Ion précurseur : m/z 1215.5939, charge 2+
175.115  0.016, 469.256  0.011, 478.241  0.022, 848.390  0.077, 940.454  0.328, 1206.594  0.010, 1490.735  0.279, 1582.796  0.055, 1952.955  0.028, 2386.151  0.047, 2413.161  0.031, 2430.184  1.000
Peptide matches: {"TGYRPGTDIGLIMDPASSEFFR": "low, 60%", "other": "low, 40%"}
Precursor neutral mass: 2429.173 Da
Peaks accounted for: 469.256 (y3 +FFR), 940.454 (y8), 1582.796 (y14), 1952.955 (y18), 478.241 (b4), 848.390 (b8), 1490.735 (b14), 1206.594 (parent-H2O²⁺), 2430.184 (parent)

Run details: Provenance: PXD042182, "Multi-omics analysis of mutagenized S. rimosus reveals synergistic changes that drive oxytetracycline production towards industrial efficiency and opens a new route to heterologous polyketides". Organism of origin: Streptomyces rimosus subsp. rimosus. Glass-bead lysis in ammonium bicarbonate, trifluoroethanol, DTT/iodoacetamide, trypsin digestion, SepPak cleanup; nanoLC C18 67 min gradient on Q Exactive Plus, data-dependent top 10 HCD; MaxQuant label-free quantification. Sample conditions: material: cells. The enzyme used for digestion was trypsin. Note that fragments of known charge are reported as if singly charged.